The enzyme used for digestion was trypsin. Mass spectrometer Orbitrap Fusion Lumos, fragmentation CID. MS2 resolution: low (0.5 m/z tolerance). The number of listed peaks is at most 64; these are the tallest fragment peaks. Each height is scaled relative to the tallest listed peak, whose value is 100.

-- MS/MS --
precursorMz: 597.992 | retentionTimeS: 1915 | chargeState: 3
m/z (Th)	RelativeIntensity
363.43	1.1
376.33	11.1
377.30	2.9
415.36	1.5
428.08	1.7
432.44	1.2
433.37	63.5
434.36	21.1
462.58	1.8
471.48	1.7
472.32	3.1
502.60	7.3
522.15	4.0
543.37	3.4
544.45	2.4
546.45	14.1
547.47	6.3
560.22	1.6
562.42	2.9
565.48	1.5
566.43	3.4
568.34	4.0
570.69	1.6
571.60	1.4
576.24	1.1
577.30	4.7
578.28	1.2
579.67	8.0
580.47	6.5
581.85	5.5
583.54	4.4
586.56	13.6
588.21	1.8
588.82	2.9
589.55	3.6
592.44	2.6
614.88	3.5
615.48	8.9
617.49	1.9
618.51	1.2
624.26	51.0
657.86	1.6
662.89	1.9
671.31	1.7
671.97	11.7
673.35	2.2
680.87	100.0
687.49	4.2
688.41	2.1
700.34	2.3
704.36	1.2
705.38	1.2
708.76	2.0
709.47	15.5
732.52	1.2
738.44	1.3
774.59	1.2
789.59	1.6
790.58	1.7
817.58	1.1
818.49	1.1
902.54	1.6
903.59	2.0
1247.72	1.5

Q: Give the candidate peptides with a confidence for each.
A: [+229.1629]-GNAAGSSQTGDALGK[+229.1629] (confidence 99%)

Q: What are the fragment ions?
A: y1 = 376.33; y1 iso1 = 377.30; y2 = 433.37; y2 iso1 = 434.36; b3 = 472.32; b4 = 543.37; y3 = 546.45; y3 iso1 = 547.47; b12-H2O²⁺ = 614.88; b12²⁺ = 624.26; b8 = 902.54

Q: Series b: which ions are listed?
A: b3, b4, b8 and b12.

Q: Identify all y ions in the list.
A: y1, y2 and y3.

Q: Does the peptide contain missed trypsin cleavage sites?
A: No site was missed.

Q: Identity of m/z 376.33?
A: The signal at m/z 376.33 corresponds to y1, namely the last residue (K), charge 1+.